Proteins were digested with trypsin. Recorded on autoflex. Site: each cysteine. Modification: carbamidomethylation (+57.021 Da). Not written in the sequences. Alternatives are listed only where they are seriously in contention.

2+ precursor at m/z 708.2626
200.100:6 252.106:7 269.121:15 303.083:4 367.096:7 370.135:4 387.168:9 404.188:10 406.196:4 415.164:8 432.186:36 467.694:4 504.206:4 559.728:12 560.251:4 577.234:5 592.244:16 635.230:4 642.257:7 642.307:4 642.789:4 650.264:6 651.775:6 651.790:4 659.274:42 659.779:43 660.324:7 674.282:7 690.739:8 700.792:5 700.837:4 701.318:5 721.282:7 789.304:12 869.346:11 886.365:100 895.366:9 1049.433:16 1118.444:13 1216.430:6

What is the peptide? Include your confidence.
  AQS(ph)YPDNHQEF: 99%

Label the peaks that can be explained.
560.251: y4, 674.282: y5, 789.304: y6, 886.365: y7, 1049.433: y8, 1216.430: y9, 200.100: b2, 367.096: b3, 869.346: y7-NH3, 1118.444: y9-H3PO4, 559.728: y9-H3PO4++, 269.121: b3-H3PO4, 432.186: b4-H3PO4, 895.366: b8-H3PO4, 659.274: parent-H3PO4++, 252.106: internal NH, 592.244: internal PDNHQ, 721.282: internal PDNHQE, 659.779: parent-H3PO4++ isotope

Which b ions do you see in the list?
b2 and b3.

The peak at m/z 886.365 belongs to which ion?
m/z 886.365, ion y7, the last 7 residues (PDNHQEF), charge 1+.